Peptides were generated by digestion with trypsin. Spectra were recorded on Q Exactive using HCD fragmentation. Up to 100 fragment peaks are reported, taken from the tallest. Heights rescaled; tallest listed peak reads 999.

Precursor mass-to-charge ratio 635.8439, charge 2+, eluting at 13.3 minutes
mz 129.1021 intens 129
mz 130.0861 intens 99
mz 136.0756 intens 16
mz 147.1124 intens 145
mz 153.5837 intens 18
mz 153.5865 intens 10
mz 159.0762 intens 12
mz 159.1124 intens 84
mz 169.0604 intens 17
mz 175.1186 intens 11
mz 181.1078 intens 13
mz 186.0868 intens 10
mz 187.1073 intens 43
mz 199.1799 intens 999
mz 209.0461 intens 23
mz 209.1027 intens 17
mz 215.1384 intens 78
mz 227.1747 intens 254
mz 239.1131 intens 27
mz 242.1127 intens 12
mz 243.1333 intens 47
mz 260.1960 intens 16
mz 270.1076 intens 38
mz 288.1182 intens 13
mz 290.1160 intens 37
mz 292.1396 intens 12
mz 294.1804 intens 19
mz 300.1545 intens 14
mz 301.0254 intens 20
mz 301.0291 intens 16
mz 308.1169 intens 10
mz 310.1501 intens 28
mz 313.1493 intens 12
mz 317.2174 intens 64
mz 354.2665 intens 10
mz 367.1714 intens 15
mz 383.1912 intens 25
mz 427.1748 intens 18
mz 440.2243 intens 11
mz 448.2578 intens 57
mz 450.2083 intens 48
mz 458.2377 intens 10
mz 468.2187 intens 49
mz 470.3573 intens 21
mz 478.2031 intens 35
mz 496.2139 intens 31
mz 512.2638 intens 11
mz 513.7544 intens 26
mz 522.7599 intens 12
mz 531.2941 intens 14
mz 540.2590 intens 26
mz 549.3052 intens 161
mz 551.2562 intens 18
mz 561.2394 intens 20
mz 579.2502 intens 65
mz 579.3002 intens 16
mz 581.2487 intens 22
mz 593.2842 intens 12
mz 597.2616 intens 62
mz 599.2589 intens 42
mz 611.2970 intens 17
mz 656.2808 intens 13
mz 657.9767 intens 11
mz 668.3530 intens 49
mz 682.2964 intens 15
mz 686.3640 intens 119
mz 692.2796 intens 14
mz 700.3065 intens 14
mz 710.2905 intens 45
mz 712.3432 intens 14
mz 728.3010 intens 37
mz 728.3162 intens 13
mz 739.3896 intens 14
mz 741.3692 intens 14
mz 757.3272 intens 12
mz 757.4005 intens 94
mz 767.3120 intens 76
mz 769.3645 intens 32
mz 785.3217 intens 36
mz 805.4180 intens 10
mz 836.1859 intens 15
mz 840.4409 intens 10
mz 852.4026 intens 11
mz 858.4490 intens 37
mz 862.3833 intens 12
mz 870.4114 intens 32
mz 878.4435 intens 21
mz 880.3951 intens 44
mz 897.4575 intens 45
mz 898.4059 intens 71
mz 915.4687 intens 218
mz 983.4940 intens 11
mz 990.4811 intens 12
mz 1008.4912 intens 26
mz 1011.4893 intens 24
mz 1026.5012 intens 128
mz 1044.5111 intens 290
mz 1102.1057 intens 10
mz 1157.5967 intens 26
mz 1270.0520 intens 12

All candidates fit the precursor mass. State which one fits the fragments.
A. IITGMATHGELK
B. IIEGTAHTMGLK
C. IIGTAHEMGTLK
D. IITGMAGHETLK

Answer: B

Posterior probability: 99%
Marked peaks: 147.1124: y1+; 260.1960: y2+; 317.2174: y3+; 448.2578: y4+; 549.3052: y5+; 686.3640: y6+; 757.4005: y7+; 858.4490: y8+; 915.4687: y9+; 458.2377: y9++; 1044.5111: y10+; 522.7599: y10++; 1157.5967: y11+; 579.3002: y11++; 227.1747: b2+; 1011.4893: b10+; 129.1021: y1-H2O+; 130.0861: y1-NH3+; 531.2941: y5-H2O+; 668.3530: y6-H2O+; 739.3896: y7-H2O+; 840.4409: y8-H2O+; 897.4575: y9-H2O+; 1026.5012: y10-H2O+; 513.7544: y10-H2O++; 805.4180: b8-H2O+; 199.1799: a2+; 983.4940: a10+; 159.0762: int. GT; 181.1078: int. AH-CO; 209.1027: int. AH; 215.1384: int. IE-CO; 239.1131: int. HT; 243.1333: int. IE; 270.1076: int. EGT-H2O; 288.1182: int. EGT; 290.1160: int. TMG; 292.1396: int. TAH-H2O; 300.1545: int. IEG; 310.1501: int. TAH; 367.1714: int. GTAH; 427.1748: int. HTMG